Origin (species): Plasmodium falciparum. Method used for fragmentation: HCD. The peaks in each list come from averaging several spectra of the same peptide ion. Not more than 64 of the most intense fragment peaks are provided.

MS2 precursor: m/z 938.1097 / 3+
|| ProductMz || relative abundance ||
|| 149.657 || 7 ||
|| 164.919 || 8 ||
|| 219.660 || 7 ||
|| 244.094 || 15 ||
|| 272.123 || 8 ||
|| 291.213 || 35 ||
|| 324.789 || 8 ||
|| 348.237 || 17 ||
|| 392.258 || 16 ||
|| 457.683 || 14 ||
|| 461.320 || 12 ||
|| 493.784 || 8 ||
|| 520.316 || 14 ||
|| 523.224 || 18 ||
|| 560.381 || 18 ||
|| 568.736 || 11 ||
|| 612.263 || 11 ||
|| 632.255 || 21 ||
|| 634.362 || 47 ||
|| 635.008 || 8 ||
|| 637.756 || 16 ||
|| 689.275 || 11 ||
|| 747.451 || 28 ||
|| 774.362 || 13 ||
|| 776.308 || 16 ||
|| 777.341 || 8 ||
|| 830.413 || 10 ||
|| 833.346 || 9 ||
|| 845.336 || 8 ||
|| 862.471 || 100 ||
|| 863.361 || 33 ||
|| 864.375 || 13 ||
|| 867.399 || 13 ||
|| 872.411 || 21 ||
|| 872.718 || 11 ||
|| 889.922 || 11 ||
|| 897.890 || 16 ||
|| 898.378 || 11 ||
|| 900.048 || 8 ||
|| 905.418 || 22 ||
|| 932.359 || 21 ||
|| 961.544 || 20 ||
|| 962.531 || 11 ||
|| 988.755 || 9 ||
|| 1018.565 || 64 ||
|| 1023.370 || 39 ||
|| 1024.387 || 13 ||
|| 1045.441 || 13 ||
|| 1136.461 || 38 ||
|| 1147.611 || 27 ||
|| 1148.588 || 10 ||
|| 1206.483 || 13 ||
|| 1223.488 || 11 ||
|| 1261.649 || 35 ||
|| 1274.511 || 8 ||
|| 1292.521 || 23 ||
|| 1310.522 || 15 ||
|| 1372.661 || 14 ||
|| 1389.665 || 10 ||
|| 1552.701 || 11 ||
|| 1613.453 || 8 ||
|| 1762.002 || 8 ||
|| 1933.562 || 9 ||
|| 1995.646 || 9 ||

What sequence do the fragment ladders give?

At charge 3+, a precursor m/z of 938.1097 gives a neutral mass of 2811.307 Da.

The y ions, taken from the C-terminus, build up from water plus a proton (19.018):
y1 291.213: +272.195 = K(+144.10)
y2 392.258: +101.045 = T
y3 520.316: +128.058 = Q
y4 634.362: +114.046 = N
y5 747.451: +113.089 = L/I
y6 862.471: +115.020 = D
y7 961.544: +99.073 = V
y8 1018.565: +57.021 = G
y9 1147.611: +129.046 = E
y10 1261.649: +114.038 = N
Remainder from the last y ion to MH+: 1550.67 = a gap that this step does not resolve

b series read N-terminus first; origin at a proton (1.007):
b? 632.255: +631.248 = a gap that this step does not resolve
b? 689.275: +57.020 = G
b? 776.308: +87.033 = S
b? 1023.370: +247.062 = a gap that this step does not resolve
b? 1136.461: +113.091 = L/I
b? 1223.488: +87.027 = S
b? 1310.522: +87.034 = S

Joining the ladders at b 1310.522 and y 1261.649: 241.15 = maybe L/I + Q; order not shown

Together the steps give <gap 631.248>GS<gap 247.062>LSS<gap 241.15>NEGVDLNQTK[+144.1021], with each open stretch written as its mass. L = Leu or Ile.

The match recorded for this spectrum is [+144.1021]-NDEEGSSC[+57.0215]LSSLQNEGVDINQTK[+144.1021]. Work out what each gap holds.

631.248 = [+144.1021]-NDEE (calculated 631.257)
247.062 = SC[+57.0215] (calculated 247.063)
241.15 = LQ (calculated 241.143)
Peptide mass: 2811.307 Da (calculated).

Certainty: 99%
Peaks accounted for: 291.213 y1; 392.258 y2; 520.316 y3; 634.362 y4; 747.451 y5; 862.471 y6; 961.544 y7; 1018.565 y8; 1147.611 y9; 1261.649 y10; 1389.665 y11; 632.255 b4; 689.275 b5; 776.308 b6; 863.361 b7; 1023.370 b8; 1136.461 b9; 1223.488 b10; 1310.522 b11; 1372.661 y11-17; 830.413 y14-17^2+; 845.336 b7-18; 1206.483 b10-17; 1292.521 b11-18; 244.094 int(NE); 272.123 int(GVD); 864.375 b7 iso1; 1024.387 b8 iso1